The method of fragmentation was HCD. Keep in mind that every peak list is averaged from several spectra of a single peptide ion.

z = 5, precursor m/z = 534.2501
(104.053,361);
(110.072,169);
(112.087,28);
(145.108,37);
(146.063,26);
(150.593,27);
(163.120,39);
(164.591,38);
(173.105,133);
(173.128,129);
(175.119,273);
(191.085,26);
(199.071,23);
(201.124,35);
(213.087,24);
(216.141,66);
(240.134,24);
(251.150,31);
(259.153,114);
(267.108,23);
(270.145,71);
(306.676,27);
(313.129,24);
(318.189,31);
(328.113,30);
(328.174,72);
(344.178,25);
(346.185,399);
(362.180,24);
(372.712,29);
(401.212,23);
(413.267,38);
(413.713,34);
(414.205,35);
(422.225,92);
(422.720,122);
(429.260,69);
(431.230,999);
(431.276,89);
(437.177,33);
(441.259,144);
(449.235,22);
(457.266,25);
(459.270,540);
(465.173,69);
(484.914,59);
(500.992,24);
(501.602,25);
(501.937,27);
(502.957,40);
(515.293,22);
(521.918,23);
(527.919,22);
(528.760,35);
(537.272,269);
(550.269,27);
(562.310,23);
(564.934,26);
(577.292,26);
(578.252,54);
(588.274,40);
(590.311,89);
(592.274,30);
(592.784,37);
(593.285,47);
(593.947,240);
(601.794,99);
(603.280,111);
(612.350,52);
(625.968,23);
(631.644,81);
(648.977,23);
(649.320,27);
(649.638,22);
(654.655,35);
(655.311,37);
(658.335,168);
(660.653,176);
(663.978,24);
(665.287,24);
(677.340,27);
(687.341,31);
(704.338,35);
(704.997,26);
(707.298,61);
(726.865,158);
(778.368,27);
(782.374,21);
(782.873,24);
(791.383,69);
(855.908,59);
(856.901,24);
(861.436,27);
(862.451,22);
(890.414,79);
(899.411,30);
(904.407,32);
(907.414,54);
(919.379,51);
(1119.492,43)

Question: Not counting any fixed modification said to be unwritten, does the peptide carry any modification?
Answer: Yes: an iTRAQ 4-plex tag on the N-terminus and phosphorylation on S7.

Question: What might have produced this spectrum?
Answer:
1. (itraq4)-NSLMSLS(ph)EEHLEPDQRQHHR - 0.95
2. (itraq4)-NSLMS(ph)LSEEHLEPDQRQHHR - 0.05
The site of the modification is ambiguous.

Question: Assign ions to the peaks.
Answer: M immonium = 104.053, H immonium = 110.072, R-NH3 immonium = 112.087, intact tag = 145.108, internal SL-CO = 173.128, y1 = 175.119, internal SL = 201.124, internal PD = 213.087, internal HL = 251.150, b1 = 259.153, internal EH = 267.108, a2 = 318.189, b2-H2O = 328.174, b2 = 346.185, internal RQH = 422.225, y6-NH3++ = 422.720, y6++ = 431.230, a3 = 431.276, b3-H2O = 441.259, y3 = 449.235, b3 = 459.270, y11+++ = 484.914, y12+++ = 527.919, y8-NH3++ = 528.760, y8++ = 537.272, a4 = 562.310, y4 = 577.292, b4 = 590.311, y9-H2O++ = 592.784, y9-NH3++ = 593.285, y9++ = 601.794, y10++ = 658.335, b5 = 677.340, y11++ = 726.865, y12-H2O++ = 782.374, y12-NH3++ = 782.873, y12++ = 791.383, y13++ = 855.908, y14-H3PO4++ = 890.414